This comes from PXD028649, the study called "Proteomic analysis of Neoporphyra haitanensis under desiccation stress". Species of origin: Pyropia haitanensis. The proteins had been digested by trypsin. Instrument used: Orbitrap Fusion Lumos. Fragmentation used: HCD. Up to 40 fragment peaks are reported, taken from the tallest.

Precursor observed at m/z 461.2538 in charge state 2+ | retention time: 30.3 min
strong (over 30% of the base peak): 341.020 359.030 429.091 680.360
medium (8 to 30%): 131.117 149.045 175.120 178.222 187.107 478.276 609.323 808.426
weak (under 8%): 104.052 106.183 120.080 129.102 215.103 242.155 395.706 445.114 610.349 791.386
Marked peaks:
Imm-M	104.052
Imm-F	120.080
y_1	175.120
b_2	242.155
y_4	478.276
y_5	609.323
y_6	680.360
y_7-17	791.386
y_7	808.426
Sequence: IQAMGFVR (prob. 0.99)
Elemental formula: C41H68N12O10S
Calculated monoisotopic mass: 920.4902 Da
Explained intensity: 30%
Backbone bonds with an ion: 5 of 7
Measured neutral mass: 920.493 Da